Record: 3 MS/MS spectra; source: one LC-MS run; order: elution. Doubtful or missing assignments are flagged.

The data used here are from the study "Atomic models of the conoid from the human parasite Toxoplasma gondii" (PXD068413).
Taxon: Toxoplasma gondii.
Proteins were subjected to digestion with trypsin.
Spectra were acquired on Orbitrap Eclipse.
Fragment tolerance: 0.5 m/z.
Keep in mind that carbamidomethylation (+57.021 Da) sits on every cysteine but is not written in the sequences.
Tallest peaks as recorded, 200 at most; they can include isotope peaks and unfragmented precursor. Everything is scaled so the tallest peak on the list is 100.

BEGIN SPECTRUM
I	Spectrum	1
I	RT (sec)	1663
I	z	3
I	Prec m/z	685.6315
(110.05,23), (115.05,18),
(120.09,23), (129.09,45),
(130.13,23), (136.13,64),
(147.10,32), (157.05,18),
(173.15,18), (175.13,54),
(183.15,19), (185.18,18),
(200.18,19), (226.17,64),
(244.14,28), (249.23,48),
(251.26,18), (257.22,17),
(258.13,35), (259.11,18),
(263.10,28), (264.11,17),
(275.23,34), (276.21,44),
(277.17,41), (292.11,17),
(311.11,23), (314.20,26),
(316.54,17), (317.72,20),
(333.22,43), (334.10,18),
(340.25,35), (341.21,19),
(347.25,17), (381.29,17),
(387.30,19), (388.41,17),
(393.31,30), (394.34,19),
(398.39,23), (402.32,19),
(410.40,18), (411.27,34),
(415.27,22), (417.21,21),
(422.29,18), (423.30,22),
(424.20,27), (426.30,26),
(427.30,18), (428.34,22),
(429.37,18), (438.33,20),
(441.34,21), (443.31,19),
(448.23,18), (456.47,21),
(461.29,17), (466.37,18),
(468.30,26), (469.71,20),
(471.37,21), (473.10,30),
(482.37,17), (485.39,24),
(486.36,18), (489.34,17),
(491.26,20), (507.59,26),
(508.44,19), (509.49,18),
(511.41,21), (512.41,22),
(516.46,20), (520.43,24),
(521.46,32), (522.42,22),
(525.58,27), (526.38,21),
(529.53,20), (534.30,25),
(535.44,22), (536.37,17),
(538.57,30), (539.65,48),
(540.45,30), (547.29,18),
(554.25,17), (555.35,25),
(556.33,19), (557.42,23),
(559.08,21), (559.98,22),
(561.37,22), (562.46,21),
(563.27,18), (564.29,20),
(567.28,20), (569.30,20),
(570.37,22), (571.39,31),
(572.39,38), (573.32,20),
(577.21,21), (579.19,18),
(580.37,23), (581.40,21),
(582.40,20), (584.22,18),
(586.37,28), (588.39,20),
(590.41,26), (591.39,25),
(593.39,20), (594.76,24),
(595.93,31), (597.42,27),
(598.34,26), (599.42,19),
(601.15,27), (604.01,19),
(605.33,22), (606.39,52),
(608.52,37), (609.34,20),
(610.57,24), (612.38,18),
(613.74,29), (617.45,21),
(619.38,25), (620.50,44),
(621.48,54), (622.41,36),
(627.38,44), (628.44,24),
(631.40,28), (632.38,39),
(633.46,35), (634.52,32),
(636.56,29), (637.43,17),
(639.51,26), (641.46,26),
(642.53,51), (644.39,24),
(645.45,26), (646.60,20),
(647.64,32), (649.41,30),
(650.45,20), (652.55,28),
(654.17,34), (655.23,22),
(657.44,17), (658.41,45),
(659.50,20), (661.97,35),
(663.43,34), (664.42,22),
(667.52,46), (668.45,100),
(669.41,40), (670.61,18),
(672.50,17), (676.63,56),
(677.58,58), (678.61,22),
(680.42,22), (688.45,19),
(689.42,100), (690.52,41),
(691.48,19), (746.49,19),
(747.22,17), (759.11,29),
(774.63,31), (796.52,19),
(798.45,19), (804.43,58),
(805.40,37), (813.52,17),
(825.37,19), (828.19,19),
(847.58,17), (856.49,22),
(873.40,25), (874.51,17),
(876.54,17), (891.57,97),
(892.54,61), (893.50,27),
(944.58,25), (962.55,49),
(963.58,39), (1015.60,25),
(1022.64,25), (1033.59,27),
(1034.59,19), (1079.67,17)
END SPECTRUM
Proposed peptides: none found

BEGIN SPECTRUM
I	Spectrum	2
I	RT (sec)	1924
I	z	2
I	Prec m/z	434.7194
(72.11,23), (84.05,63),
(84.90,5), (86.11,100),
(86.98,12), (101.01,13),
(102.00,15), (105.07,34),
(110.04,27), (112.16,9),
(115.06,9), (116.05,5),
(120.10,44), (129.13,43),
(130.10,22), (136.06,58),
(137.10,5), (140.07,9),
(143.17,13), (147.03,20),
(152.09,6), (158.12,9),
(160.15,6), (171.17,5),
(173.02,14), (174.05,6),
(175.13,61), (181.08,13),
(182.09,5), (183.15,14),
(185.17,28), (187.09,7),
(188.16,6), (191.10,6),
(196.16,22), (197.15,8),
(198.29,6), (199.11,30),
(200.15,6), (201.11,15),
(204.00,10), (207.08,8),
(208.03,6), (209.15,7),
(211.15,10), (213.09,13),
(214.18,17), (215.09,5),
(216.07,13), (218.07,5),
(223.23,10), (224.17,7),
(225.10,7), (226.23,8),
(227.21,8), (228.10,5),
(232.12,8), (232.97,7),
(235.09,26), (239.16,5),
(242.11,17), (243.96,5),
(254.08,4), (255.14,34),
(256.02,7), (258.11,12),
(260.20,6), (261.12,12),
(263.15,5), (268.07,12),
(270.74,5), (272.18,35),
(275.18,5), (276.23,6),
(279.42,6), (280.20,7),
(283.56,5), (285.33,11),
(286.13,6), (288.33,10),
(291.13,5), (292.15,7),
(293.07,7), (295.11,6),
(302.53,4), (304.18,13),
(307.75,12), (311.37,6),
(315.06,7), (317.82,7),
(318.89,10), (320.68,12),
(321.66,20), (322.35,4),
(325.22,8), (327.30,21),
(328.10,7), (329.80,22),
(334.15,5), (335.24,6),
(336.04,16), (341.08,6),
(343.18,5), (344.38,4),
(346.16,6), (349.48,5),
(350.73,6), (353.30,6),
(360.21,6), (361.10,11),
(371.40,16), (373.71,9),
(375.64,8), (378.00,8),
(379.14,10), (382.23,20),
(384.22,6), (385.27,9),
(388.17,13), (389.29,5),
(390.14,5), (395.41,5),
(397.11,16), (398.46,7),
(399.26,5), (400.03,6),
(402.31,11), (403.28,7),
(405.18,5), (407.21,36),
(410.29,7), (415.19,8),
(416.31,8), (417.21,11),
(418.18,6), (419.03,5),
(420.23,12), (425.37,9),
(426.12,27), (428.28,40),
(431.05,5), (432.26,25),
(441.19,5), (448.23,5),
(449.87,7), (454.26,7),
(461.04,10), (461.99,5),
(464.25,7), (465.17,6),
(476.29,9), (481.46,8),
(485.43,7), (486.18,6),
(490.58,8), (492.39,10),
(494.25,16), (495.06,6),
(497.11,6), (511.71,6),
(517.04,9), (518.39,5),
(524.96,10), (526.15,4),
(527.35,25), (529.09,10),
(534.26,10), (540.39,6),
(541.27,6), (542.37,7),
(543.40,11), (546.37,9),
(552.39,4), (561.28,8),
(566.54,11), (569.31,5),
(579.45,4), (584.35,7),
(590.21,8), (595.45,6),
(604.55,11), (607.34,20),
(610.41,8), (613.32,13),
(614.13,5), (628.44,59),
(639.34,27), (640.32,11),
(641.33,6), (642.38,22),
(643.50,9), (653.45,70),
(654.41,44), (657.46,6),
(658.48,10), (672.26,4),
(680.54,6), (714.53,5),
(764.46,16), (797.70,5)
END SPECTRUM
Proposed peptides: unassigned

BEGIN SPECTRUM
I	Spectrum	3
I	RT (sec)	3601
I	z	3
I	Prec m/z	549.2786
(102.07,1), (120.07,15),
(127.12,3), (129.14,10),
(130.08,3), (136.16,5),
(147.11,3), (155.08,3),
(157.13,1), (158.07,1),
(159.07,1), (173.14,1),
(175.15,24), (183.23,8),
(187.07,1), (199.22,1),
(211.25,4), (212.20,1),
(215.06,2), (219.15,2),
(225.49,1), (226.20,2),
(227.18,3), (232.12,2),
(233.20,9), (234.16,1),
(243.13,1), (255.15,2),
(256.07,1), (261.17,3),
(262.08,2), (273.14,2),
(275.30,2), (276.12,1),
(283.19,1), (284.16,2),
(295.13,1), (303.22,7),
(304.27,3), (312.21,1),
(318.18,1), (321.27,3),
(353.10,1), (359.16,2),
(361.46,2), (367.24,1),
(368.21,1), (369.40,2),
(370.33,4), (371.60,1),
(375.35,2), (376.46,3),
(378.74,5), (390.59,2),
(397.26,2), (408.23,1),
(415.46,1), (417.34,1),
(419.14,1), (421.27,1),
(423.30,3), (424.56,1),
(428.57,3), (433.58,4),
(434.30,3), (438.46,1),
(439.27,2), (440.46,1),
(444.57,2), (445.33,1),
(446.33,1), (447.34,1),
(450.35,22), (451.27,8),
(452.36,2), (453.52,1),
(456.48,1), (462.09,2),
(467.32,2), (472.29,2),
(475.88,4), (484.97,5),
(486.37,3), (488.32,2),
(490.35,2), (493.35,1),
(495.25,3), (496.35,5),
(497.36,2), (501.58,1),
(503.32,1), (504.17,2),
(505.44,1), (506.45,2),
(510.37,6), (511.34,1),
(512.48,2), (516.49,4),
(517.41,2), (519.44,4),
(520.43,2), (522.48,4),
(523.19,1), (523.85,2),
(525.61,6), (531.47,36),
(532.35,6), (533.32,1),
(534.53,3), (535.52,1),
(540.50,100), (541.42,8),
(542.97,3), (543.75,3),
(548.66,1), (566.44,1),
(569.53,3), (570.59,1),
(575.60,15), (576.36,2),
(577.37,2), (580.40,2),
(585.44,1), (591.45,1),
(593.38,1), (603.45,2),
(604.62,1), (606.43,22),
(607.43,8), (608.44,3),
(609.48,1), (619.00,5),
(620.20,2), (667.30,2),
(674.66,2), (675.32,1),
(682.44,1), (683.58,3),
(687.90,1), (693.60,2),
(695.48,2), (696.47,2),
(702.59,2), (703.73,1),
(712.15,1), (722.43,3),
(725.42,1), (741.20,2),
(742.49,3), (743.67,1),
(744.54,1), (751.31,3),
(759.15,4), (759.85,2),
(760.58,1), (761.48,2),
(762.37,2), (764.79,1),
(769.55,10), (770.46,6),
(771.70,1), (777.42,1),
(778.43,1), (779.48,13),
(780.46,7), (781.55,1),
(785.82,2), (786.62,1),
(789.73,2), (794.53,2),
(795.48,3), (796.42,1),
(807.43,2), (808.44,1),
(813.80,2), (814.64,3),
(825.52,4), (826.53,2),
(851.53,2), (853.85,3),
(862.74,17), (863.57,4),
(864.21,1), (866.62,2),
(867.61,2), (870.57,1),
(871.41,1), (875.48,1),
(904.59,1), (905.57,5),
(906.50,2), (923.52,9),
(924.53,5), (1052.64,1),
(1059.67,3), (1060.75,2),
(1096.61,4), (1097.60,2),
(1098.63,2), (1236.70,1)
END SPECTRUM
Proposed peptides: unknown